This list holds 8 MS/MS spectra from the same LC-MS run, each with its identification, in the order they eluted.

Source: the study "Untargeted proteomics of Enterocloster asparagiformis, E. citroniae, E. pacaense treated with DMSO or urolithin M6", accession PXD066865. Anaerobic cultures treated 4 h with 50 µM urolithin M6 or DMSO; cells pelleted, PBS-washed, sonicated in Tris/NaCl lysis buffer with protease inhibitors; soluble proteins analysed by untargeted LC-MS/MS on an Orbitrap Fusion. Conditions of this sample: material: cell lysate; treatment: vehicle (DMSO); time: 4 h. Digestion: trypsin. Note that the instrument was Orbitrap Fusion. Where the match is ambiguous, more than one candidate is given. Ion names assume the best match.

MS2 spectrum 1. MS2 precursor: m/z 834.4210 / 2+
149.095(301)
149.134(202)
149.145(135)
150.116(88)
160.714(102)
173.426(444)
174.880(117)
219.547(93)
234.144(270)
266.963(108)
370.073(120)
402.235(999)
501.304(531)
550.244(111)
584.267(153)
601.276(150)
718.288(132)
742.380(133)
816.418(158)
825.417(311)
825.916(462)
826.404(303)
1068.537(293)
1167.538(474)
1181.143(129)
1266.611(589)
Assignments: 234.144 = y2 | 402.235 = y4 | 501.304 = y5 | 584.267 = b11++ | 825.417 = precursor-H2O++ | 825.916 = precursor-NH3++ | 1068.537 = y10 | 1167.538 = b11 | 1266.611 = b12
Match: NANTAKHDTVDVPASK, probability 90%
Chemical formula: C69H114N22O26; Monoisotopic mass: 1666.8275 Da; Matched intensity: 59%; Protein: Small ribosomal subunit protein uS8 (rpsH, C0CVH3)

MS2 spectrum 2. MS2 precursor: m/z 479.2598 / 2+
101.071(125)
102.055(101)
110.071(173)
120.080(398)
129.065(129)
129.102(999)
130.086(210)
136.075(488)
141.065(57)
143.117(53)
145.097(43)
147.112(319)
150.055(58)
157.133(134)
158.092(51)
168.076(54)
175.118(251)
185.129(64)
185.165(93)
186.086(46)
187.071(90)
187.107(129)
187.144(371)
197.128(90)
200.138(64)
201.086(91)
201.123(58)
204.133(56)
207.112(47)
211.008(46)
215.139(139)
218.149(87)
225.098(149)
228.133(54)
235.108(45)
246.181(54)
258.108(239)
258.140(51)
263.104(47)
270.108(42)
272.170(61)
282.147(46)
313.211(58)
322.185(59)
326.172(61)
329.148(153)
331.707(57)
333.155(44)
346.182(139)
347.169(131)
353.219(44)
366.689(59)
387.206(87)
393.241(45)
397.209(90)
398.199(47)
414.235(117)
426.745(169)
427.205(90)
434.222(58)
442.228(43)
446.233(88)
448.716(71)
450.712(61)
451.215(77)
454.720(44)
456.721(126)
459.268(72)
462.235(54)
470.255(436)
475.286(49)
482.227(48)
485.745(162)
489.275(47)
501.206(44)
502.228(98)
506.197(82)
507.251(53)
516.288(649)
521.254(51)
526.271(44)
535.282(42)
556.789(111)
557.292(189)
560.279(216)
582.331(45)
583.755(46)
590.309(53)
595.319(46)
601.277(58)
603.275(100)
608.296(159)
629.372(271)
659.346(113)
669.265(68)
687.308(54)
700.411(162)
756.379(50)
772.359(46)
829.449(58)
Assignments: 101.071 = a2 | 102.055 = E immonium | 129.065 = b2 | 158.092 = y1-NH3 | 175.118 = y1 | 228.133 = int. GLG | 258.108 = b3 | 329.148 = b4 | 346.182 = y3 | 414.235 = a5 | 442.228 = b5 | 459.268 = y4 | 470.255 = precursor-H2O++ | 516.288 = y5 | 629.372 = y6 | 700.411 = y7 | 829.449 = y8
Match: AGEALGLGNR, probability 99%
Chemical formula: C39H68N14O14; Monoisotopic mass: 956.5039 Da; Matched intensity: 26%; Protein: Diguanylate cyclase (GGDEF) domain protein (CLOSTASPAR_02029, C0CYF3)

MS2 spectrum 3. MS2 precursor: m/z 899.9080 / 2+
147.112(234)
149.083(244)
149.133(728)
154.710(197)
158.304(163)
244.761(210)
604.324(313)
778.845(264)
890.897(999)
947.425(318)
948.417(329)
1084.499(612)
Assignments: 147.112 = y1 | 604.324 = y5 | 778.845 = y13++ | 890.897 = precursor-H2O++ | 947.425 = y8 | 948.417 = b8-H2O | 1084.499 = y9
Match: ELDDELHNNDTVQEK, probability 90%
Chemical formula: C73H115N21O32; Monoisotopic mass: 1797.8017 Da; Matched intensity: 67%

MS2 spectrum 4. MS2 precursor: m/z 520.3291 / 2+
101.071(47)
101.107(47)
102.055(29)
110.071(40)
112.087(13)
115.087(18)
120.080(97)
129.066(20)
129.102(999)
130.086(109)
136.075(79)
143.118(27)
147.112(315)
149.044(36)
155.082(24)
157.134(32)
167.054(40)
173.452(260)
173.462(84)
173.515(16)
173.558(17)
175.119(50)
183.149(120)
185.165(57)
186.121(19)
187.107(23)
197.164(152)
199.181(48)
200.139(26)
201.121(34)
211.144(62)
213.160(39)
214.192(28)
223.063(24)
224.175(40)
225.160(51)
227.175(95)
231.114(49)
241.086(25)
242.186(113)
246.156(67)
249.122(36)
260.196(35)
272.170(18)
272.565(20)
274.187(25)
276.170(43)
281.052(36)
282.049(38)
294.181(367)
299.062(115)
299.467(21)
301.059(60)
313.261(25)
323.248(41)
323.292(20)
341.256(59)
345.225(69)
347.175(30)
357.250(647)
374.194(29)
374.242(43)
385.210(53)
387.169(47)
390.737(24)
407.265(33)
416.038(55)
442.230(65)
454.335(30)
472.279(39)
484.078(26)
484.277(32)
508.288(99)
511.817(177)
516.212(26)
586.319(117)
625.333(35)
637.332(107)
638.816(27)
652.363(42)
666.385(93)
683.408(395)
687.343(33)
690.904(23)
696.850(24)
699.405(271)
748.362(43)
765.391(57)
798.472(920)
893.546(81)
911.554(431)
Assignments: 101.107 = a1 | 129.102 = y1-H2O | 130.086 = y1-NH3 | 147.112 = y1 | 183.149 = int. PI-CO | 185.165 = int. IV-CO | 211.144 = int. PI | 213.160 = int. IV | 214.192 = a2 | 224.175 = b2-H2O | 225.160 = b2-NH3 | 242.186 = b2 | 260.196 = y2 | 313.261 = a3 | 323.248 = b3-H2O | 341.256 = b3 | 357.250 = y3 | 390.737 = b7++ | 442.230 = int. VLND | 454.335 = b4 | 472.279 = y4 | 511.817 = precursor-NH3++ | 586.319 = y5 | 666.385 = b6-NH3 | 683.408 = b6 | 699.405 = y6 | 798.472 = y7 | 893.546 = b8 | 911.554 = y8
Match: KIVLNDPIK, probability 99%
Chemical formula: C48H86N12O13; Monoisotopic mass: 1038.6437 Da; Matched intensity: 63%

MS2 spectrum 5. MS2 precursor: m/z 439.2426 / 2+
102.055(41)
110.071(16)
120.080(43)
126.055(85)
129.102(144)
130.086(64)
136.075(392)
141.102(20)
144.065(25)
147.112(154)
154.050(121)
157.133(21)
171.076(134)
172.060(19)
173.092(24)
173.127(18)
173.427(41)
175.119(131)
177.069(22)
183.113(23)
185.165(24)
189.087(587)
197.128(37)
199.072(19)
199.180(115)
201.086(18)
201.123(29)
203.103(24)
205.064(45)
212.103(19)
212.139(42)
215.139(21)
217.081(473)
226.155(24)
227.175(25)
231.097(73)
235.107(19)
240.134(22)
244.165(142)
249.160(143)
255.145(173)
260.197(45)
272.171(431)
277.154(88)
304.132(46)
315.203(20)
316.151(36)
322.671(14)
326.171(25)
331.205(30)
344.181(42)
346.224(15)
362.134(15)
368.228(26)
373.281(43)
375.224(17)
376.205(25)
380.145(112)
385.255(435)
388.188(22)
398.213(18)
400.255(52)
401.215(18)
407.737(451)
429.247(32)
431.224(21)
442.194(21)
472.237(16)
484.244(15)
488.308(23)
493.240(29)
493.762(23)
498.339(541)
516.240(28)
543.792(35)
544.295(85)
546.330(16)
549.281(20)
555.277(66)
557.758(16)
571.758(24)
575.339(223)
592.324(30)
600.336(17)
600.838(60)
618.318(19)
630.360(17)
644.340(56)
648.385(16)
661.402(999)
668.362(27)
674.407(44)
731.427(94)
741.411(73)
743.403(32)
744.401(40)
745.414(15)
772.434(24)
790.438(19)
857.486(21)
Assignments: 102.055 = E immonium | 136.075 = Y immonium | 175.119 = y1 | 189.087 = a2 | 199.072 = b2-H2O | 199.180 = int. LL-CO | 217.081 = b2 | 227.175 = int. LL | 249.160 = int. YL-CO | 255.145 = y2-NH3 | 272.171 = y2 | 277.154 = int. YL | 331.205 = y5++ | 362.134 = b3-H2O | 368.228 = y3-NH3 | 380.145 = b3 | 385.255 = y3 | 498.339 = y4 | 661.402 = y5 | 772.434 = y6-H2O | 790.438 = y6
Match: SEYLLPR, probability 99%
Chemical formula: C40H64N10O12; Monoisotopic mass: 876.4705 Da; Matched intensity: 57%
Likely co-fragmented peptide: M(ox)GVSDLIK, 2+, precursor 439.74. Ions: 147.112 = y1 | 205.064 = b2 | 260.197 = y2 | 304.132 = b3 | 373.281 = y3 | 488.308 = y4 | 575.339 = y5 | 674.407 = y6 | 731.427 = y7

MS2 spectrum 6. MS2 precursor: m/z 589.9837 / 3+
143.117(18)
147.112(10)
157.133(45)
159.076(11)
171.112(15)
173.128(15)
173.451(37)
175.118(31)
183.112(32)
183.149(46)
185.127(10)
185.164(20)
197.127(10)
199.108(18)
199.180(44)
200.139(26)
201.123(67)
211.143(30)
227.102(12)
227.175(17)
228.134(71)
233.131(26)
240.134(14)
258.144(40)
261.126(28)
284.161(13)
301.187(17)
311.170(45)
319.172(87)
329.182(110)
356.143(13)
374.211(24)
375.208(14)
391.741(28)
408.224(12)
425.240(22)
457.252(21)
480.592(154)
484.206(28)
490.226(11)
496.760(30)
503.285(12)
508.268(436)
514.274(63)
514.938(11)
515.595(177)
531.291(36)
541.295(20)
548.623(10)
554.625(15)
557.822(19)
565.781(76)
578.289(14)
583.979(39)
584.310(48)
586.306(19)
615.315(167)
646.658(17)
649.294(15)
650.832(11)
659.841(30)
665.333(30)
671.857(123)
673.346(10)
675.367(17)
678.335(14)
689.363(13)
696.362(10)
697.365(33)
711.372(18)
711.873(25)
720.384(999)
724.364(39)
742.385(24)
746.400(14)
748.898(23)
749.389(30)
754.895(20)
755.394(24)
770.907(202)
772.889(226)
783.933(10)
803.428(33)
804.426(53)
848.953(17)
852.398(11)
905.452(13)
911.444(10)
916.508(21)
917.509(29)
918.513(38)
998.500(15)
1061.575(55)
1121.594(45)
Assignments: 159.076 = int. GT | 171.112 = int. TP-CO | 173.128 = int. VT-CO | 175.118 = y1 | 183.112 = int. VT-H2O | 183.149 = int. PI-CO | 199.108 = int. TP | 200.139 = a3 | 201.123 = int. VT | 211.143 = int. PI | 228.134 = b3 | 240.134 = int. GVT-H2O | 258.144 = int. GVT | 301.187 = a4 | 311.170 = b4-H2O | 319.172 = y3 | 329.182 = b4 | 408.224 = b5-H2O | 425.240 = int. PIVD | 508.268 = y10++ | 514.274 = y15+++ | 565.781 = y11++ | 583.979 = precursor-H2O+++ | 584.310 = precursor-NH3+++ | 615.315 = y12++ | 649.294 = y7 | 671.857 = y13++ | 711.372 = y14-H2O++ | 711.873 = y14-NH3++ | 720.384 = y14++ | 770.907 = y15++ | 848.953 = y17++ | 998.500 = y10-NH3
Match: AGVTPIVDPIRGGTDGSR, probability 99%
Chemical formula: C74H126N24O26; Monoisotopic mass: 1766.9275 Da; Matched intensity: 61%; Protein: Peptidase T (pepT, A0ABV1D5D4)

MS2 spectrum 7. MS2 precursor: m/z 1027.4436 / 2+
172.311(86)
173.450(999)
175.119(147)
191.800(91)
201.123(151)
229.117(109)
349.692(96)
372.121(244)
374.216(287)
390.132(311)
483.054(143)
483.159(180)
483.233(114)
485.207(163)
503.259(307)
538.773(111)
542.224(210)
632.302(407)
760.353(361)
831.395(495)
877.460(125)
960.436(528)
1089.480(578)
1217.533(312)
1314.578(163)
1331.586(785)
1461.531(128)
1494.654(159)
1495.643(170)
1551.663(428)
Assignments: 175.119 = y1 | 201.123 = a2 | 229.117 = b2 | 372.121 = b3-H2O | 374.216 = y3 | 390.132 = b3 | 485.207 = b4-H2O | 503.259 = y4 | 542.224 = b5-H2O | 632.302 = y5 | 760.353 = y6 | 831.395 = y7 | 960.436 = y8 | 1089.480 = y9 | 1217.533 = y10 | 1314.578 = y11-NH3 | 1331.586 = y11 | 1494.654 = y12 | 1551.663 = y13
Match: EVC[+58.0055]LGYNQEEAQEEAQR, probability 90%

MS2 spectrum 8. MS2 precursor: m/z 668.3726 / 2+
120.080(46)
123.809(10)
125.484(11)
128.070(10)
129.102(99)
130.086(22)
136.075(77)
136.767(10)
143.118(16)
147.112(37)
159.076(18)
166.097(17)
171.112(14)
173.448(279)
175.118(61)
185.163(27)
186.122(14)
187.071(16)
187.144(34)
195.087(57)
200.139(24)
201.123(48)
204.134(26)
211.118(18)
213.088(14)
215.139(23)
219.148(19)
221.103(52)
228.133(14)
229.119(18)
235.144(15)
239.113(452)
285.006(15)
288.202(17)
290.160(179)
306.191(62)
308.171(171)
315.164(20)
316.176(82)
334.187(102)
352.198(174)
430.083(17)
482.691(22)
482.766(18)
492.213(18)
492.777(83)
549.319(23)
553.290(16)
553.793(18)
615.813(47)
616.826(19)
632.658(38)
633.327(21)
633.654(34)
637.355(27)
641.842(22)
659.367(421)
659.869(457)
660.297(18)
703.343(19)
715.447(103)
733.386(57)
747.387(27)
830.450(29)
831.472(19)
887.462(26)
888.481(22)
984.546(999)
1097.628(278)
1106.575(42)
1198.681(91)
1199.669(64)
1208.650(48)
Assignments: 175.118 = y1 | 187.144 = int. TI-CO | 200.139 = int. LN-CO | 201.123 = int. VT | 211.118 = a2 | 215.139 = int. TI | 221.103 = b2-H2O | 228.133 = int. LN | 229.119 = int. DL | 239.113 = b2 | 334.187 = b3-H2O | 352.198 = b3 | 492.777 = y9++ | 549.319 = y10++ | 659.367 = precursor-H2O++ | 659.869 = precursor-H2O++ isotope | 715.447 = y6 | 984.546 = y9 | 1097.628 = y10 | 1198.681 = y11
Match: HTIPGDLNLVTR, probability 90%
Chemical formula: C58H98N18O18; Monoisotopic mass: 1334.7306 Da; Matched intensity: 62%; Protein: Kinase, PfkB family (CLOSTASPAR_05639, C0D8P0)